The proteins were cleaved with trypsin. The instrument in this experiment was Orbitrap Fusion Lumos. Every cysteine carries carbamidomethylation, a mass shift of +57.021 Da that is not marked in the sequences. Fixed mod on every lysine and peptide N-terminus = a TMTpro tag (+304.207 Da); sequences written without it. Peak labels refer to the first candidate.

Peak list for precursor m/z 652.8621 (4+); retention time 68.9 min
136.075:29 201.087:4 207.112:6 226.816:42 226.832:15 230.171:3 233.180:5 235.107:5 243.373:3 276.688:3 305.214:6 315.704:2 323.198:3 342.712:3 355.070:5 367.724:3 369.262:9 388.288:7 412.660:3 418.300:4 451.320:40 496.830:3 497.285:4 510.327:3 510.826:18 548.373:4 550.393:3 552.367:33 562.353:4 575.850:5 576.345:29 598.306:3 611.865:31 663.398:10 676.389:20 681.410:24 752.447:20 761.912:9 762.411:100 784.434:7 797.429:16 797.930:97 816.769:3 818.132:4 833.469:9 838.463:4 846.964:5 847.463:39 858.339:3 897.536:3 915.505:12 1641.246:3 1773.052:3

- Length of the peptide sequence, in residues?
  15 amino acid residues.

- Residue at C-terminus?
  The residue is lysine (K).

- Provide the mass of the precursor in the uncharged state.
  2607.419 Da, which is the difference m/z − 1.00728 multiplied by 4.

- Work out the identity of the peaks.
  y(1) +K (451.320) | y(2) +T (552.367) | y(2)²⁺ (276.688) | y(3) +E (681.410) | y(4) +A (752.447) | y(5) +Y (915.505) | b(1)²⁺ +K (369.262) | b(3)²⁺ +PW (510.826) | b(4)²⁺ +M (576.345) | b(5)²⁺ +A (611.865) | b(6)²⁺ +E (676.389) | b(8)²⁺ +GD (762.411) | b(9)²⁺ +A (797.930) | b(10)²⁺ +V (847.463) | y(3)-H2O (663.398) | y(4)-H2O²⁺ (367.724) | b(10)-H2O²⁺ (838.463) | internal AE (201.087) | internal YA-CO (207.112) | internal YA (235.107) | imm Y (136.075) | whole tag (305.214)

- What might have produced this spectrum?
  KPWMAEGDAVYAETK 99%

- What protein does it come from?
  Uncharacterized protein (Bd1448, Q6MN17), residues 164 to 178.

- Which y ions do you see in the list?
  y1, y2, y3, y4 and y5.